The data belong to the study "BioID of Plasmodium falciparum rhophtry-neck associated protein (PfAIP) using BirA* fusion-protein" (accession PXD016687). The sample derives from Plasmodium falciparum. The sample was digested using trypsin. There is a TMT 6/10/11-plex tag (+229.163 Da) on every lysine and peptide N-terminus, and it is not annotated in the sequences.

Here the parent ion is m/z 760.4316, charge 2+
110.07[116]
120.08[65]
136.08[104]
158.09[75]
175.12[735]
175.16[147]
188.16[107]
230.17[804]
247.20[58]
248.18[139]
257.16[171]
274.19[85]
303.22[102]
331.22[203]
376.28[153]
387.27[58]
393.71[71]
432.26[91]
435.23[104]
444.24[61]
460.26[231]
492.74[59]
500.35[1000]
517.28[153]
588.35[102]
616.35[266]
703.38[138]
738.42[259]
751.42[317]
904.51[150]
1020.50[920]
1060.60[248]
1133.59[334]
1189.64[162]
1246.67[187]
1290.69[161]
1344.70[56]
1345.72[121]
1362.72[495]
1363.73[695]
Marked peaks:
| m/z | ion |
|---|---|
| 158.09 | y1-NH3 |
| 175.12 | y1 |
| 230.17 | cleaved tag |
| 257.16 | y2-NH3 |
| 274.19 | y2 |
| 303.22 | a1 |
| 331.22 | b1 |
| 387.27 | y3 |
| 432.26 | a2 |
| 460.26 | b2 |
| 500.35 | y4 |
| 517.28 | b3 |
| 588.35 | a4 |
| 616.35 | b4 |
| 703.38 | b5 |
| 751.42 | p-H2O++ |
| 904.51 | y8 |
| 1020.50 | b8 |
| 1060.60 | y10 |
| 1133.59 | b9 |
| 1189.64 | y11 |
| 1246.67 | b10 |
Top hit: TEGVSTTDLIVR (firm)
PTMs: only the fixed ones
Elemental formula: C62[13C]4H115N16[15N]O23
Monoisotopic mass: 1518.8456 Da
Error: +2.0 ppm
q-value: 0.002